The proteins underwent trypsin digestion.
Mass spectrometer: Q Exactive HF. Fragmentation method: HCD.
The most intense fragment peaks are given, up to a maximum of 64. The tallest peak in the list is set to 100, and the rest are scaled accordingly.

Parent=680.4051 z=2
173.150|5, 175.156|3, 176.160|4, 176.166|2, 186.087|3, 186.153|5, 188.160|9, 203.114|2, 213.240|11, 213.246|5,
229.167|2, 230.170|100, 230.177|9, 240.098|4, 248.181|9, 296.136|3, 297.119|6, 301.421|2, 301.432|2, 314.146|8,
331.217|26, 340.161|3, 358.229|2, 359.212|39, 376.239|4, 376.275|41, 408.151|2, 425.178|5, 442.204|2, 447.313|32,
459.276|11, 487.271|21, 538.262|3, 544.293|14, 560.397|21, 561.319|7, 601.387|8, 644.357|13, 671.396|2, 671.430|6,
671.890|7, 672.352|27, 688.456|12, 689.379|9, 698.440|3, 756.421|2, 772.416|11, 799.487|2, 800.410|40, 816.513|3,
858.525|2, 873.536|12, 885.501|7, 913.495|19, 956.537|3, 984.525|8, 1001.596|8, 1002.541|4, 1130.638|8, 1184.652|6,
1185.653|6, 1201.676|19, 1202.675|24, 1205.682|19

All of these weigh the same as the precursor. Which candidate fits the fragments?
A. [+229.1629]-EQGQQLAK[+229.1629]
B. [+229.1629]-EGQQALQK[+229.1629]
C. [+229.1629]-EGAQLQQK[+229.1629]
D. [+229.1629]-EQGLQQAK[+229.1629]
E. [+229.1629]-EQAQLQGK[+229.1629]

A, namely [+229.1629]-EQGQQLAK[+229.1629]. Matches (b and y ions) = 14 for A, 8 for B, 6 for C, 10 for D and 6 for E.

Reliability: 0.99
Matched peaks: 186.087 -> internal-QG, 230.170 -> whole tag, 314.146 -> internal-QGQ, 331.217 -> a1, 359.212 -> b1, 376.275 -> y1, 442.204 -> internal-QGQQ, 447.313 -> y2, 459.276 -> a2, 487.271 -> b2, 544.293 -> b3, 560.397 -> y3, 644.357 -> a4, 671.396 -> parent-H2O++, 671.430 -> y4-NH3, 671.890 -> parent-NH3++, 672.352 -> b4, 688.456 -> y4, 772.416 -> a5, 799.487 -> y5-NH3, 800.410 -> b5, 816.513 -> y5, 873.536 -> y6, 885.501 -> a6, 913.495 -> b6, 956.537 -> a7, 984.525 -> b7, 1001.596 -> y7